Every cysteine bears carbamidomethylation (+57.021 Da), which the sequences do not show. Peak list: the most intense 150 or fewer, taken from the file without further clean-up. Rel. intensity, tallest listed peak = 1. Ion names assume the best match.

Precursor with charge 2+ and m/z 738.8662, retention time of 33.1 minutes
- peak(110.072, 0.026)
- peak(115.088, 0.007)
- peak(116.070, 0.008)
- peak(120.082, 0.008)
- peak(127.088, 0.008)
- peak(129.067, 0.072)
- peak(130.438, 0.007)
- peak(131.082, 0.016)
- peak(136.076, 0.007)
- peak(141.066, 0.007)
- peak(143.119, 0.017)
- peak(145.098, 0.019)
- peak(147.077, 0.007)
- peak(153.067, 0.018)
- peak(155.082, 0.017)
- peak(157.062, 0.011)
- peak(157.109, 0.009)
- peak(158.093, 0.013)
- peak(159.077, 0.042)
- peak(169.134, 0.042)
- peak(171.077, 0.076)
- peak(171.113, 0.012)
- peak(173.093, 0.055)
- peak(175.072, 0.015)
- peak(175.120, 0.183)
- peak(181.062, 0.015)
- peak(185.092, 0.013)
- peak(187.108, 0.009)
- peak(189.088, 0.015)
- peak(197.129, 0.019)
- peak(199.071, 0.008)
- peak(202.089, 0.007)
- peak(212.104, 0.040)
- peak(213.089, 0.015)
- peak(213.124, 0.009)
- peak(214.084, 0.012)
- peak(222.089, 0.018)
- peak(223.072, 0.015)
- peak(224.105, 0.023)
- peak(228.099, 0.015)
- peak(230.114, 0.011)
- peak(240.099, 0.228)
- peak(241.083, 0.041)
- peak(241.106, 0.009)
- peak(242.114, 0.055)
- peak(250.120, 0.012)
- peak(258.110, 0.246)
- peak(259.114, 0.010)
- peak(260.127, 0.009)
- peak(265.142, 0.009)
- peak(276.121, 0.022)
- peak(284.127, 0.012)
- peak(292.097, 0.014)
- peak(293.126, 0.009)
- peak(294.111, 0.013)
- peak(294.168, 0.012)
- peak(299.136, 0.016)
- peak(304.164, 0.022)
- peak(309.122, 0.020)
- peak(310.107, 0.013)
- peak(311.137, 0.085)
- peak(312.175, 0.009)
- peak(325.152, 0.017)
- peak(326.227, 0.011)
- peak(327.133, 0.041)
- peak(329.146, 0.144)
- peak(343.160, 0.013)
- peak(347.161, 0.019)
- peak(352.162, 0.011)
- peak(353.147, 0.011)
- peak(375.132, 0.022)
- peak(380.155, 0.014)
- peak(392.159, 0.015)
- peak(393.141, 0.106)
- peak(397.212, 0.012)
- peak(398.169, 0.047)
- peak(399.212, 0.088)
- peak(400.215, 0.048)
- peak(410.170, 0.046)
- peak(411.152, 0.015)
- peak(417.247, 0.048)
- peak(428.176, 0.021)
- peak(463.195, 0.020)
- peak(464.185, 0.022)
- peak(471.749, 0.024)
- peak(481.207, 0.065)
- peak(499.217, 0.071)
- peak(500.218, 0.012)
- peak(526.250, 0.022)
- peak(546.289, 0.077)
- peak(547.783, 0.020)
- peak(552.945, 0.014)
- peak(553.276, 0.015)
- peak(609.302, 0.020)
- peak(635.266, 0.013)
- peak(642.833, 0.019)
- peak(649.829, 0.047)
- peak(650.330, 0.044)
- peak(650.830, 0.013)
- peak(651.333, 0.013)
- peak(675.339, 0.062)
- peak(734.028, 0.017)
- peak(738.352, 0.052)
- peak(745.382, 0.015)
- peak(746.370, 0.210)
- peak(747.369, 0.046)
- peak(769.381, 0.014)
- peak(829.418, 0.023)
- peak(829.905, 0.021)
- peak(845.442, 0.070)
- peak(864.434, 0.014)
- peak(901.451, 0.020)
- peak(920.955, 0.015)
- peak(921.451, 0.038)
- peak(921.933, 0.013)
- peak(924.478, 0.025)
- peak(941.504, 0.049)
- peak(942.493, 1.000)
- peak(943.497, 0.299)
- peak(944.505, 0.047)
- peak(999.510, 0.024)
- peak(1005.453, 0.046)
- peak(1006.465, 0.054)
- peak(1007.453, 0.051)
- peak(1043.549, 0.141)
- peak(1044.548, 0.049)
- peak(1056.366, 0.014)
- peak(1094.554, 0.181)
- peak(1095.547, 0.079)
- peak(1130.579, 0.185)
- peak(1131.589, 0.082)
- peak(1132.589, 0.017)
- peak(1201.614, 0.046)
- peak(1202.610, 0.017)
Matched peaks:
y1	175.120
y2	304.164
y3	417.247
y4	546.289
y5	675.339
y6	746.370
y7	845.442
y8	942.493
y8²⁺	471.749
y9	1043.549
y10	1130.579
y11	1201.614
b2	175.072
b3	276.121
b4	347.161
y1-H2O	157.109
y1-NH3	158.093
y8-H2O	924.478
y12-H2O²⁺	642.833
b2-H2O	157.062
b3-H2O	258.110
b4-H2O	329.146
a2	147.077
int AS-CO	131.082
int AS-H2O	141.066
int VA-CO	143.119
int TA-CO	145.098
int TA-H2O	155.082
int AS	159.077
int PV-CO	169.134
int ST-H2O	171.077
int VA	171.113
int TA	173.093
int ST	189.088
int PV	197.129
int STA-H2O	242.114
int STA	260.127
int PVAE	397.212
b3-H2O 13C	259.114
y6 13C	747.369
y8 13C	943.497
y8 13C2	944.505
y9 13C	1044.548
y10 13C	1131.589
y10 13C2	1132.589
y11 13C	1202.610
Assignment: SSTASTPVAEQ[+0.9840]IER
How sure: 99%
Other candidates: -
Formula: C60H101N17O26 | Calculated monoisotopic mass: 1475.7104 Da | Error: +5.1 ppm | Share of listed intensity explained: 58% | Organism: Homo sapiens | Observed mass: 1475.718 Da | Stretches of unproven order: none

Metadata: Derived from Homo sapiens. Fragmentation was carried out by HCD.